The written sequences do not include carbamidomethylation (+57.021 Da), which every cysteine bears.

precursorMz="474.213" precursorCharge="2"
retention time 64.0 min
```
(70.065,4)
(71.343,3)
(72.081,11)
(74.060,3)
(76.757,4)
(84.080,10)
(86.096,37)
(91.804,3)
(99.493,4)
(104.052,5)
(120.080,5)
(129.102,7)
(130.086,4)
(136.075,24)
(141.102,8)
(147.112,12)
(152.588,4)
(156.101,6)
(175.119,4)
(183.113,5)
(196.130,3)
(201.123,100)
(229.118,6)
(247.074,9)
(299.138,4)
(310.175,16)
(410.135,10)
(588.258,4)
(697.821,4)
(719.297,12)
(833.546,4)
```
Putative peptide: DIMDYYK
Certainty: probable, 90%
Modifications: none; Elemental formula: C43H62N8O14S; Protein match: Zinc-alpha-2-glycoprotein (Azgp1, Q64726); Position in protein: 98-104; Observed mass: 946.411 Da
Peak identities: 201.123 is a2, 86.096 is imm(L/I), 136.075 is imm(Y), 310.175 is y2, 147.112 is y1, 719.297 is y5, 84.080 is imm(K-NH3), 410.135 is int. MDY, 247.074 is int. MD, 129.102 is y1-H2O, 229.118 is b2, 104.052 is imm(M), 130.086 is y1-NH3, 588.258 is y4

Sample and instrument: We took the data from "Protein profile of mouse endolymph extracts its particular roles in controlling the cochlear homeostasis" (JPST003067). Source species: Mus musculus. Inner ear fluid proteins separated by in-gel digestion, then LC-MS/MS on a Q Exactive. Experimental condition: strain: C57BL/6J. The protease here was trypsin. Instrument: Q Exactive.